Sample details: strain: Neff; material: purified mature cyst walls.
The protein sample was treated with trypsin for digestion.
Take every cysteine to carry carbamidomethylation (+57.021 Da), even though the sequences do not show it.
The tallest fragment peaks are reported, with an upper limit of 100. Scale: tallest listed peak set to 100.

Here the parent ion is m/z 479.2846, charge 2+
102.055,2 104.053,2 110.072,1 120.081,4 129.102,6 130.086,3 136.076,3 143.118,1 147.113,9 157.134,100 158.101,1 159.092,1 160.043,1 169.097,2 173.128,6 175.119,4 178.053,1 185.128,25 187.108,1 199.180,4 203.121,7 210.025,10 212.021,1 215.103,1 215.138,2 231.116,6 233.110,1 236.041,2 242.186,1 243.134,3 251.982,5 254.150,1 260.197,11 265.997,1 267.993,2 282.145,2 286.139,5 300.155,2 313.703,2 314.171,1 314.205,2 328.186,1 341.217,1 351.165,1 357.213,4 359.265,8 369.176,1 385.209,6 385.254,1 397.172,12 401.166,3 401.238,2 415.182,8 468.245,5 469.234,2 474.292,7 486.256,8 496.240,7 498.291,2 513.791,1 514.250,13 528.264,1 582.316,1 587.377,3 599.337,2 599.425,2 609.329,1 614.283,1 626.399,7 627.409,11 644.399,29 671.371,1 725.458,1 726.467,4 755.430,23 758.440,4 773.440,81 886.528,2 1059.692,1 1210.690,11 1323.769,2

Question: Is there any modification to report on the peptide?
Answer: None to report.

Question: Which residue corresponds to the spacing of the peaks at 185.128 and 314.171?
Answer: The separation is 129.043, consistent with glutamate (E) at residue mass 129.043.

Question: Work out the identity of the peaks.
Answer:
  102.06 imm(E)
  129.10 y1-H2O
  130.09 y1-NH3
  147.11 y1
  157.13 a2
  185.13 b2
  187.11 int DV-CO
  215.10 int DV
  215.14 int IE-CO
  242.19 y2-H2O
  243.13 int IE
  260.20 y2
  282.15 int IEG-H2O
  286.14 int GLD
  300.16 int IEG
  314.17 b3
  328.19 int LDV
  359.27 y3
  385.21 int GLDV
  415.18 int EGLD
  474.29 y4
  587.38 y5
  644.40 y6
  755.43 y7-H2O
  773.44 y7
  886.53 y8

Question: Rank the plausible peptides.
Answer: AIEGLDVIK - 99%

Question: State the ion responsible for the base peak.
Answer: The signal at m/z 157.134 is annotated a2: the first 2 residues (AI), charge 1+, minus CO.